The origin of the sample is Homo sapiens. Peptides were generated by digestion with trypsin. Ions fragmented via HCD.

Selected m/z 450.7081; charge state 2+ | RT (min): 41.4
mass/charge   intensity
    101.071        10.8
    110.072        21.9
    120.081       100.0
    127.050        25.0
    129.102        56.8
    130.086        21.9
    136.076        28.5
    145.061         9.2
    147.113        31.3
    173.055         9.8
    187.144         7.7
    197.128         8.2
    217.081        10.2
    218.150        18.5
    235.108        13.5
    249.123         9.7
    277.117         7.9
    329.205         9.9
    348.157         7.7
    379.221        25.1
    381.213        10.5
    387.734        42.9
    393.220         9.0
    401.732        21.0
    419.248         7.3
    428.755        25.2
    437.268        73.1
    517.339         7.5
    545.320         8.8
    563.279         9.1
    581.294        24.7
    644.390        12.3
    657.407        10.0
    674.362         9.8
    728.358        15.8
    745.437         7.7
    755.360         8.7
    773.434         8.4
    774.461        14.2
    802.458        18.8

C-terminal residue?
Lysine, K.

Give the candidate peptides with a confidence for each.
{"GDFEAYAK": "very high"}

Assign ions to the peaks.
- 120.08: Imm-F
- 129.10: y1-H2O
- 147.11: y1
- 136.08: Imm-Y
- 581.29: y5
- 130.09: y1-NH3
- 218.15: y2
- 728.36: y6
- 381.21: y3
- 173.06: b2
- 145.06: a2
- 563.28: y5-H2O
- 348.16: internal FEA

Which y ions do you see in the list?
y1, y2, y3, y5 and y6.

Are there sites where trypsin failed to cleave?
None.

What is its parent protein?
Calcium/calmodulin-dependent protein kinase type II subunit beta (CAMK2B, Q13554), residues 552 to 559.

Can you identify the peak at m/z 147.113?
The peak at m/z 147.113 is assigned to y1, which represents the last residue (K), charge 1+.